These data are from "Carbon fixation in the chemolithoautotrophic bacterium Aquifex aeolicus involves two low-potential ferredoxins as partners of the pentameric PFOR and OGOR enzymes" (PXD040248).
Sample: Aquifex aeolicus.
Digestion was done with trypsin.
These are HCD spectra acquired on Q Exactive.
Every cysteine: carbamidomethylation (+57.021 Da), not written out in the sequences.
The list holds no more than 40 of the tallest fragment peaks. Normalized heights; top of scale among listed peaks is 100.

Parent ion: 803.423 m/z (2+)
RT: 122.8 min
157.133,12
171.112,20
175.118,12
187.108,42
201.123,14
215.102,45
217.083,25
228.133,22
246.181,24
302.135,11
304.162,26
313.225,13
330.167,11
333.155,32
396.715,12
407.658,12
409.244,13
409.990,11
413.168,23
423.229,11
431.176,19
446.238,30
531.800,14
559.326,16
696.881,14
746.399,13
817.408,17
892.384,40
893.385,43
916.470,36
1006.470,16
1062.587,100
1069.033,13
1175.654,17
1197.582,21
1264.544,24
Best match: DVSELPKEALDYVK
Match confidence: good, 90%
Mods: none | Formula: C72H116N16O25 | Bonds covered: 6 of 13 | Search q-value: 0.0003 | Taxon: Aquifex aeolicus | Order not fixed by the main ion series: D1-V2, P6-D11, V13-K14
Matched peaks:
157.133,12 = ?
171.112,20 = ?
175.118,12 = ?
187.108,42 = a2
201.123,14 = ?
215.102,45 = b2
217.083,25 = ?
228.133,22 = ?
246.181,24 = y2
302.135,11 = b3
304.162,26 = ?
313.225,13 = ?
330.167,11 = SEL internal
333.155,32 = ?
396.715,12 = ?
407.658,12 = ?
409.244,13 = y3
409.990,11 = ?
413.168,23 = b4-H2O
423.229,11 = ?
431.176,19 = b4
446.238,30 = ?
531.800,14 = y9^2
559.326,16 = ?
696.881,14 = ?
746.399,13 = ?
817.408,17 = ?
892.384,40 = ?
893.385,43 = ?
916.470,36 = ?
1006.470,16 = ?
1062.587,100 = y9
1069.033,13 = ?
1175.654,17 = y10
1197.582,21 = b11
1264.544,24 = ?